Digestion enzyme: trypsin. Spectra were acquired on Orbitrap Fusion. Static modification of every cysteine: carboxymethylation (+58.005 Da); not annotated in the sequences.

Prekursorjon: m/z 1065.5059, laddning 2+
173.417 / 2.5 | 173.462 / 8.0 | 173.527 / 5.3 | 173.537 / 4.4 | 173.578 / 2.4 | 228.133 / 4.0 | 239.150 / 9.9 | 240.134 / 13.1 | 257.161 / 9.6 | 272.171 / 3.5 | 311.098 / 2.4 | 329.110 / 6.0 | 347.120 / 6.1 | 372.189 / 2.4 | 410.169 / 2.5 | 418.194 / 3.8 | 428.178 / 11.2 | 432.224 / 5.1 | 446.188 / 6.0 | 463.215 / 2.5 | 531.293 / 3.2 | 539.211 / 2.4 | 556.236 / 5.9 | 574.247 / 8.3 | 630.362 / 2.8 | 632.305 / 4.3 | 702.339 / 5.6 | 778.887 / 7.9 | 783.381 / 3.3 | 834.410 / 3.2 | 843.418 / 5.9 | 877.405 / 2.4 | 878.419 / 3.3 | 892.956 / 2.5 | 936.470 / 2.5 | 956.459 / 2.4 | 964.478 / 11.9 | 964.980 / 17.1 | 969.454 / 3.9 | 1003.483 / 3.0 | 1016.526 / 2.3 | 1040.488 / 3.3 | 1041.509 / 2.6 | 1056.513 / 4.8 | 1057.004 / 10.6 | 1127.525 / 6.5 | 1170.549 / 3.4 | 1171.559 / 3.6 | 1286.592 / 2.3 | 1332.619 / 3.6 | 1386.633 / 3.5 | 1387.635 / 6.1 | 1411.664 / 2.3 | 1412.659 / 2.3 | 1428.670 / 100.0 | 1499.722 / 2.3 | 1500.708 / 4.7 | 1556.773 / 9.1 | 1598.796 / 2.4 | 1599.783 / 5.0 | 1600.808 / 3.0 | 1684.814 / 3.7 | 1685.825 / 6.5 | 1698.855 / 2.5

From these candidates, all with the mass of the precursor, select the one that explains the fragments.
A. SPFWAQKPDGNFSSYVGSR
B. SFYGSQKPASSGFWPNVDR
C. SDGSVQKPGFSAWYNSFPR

SDGSVQKPGFSAWYNSFPR, option C. The number of matched b and y ions is 0 for A, 1 for B and 15 for C.

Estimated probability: 99%
Identified fragments: 272.171 is y2 | 783.381 is y6 | 969.454 is y7 | 1040.488 is y8 | 1127.525 is y9 | 1428.670 is y12 | 1556.773 is y13 | 778.887 is y13 2+ | 1684.814 is y14 | 964.478 is y17 2+ | 347.120 is b4 | 446.188 is b5 | 574.247 is b6 | 702.339 is b7 | 1003.483 is b10 | 1411.664 is y12-NH3 | 834.410 is y14-NH3 2+ | 329.110 is b4-H2O | 428.178 is b5-H2O | 556.236 is b6-H2O | 418.194 is a5 | 1056.513 is precursor-H2O 2+ | 1057.004 is precursor-NH3 2+ | 228.133 is internal-VQ | 257.161 is internal-QK | 372.189 is internal-GSVQ | 964.980 is y17 2+ iso1 | 1412.659 is y12-NH3 iso1 | 1685.825 is y14 iso1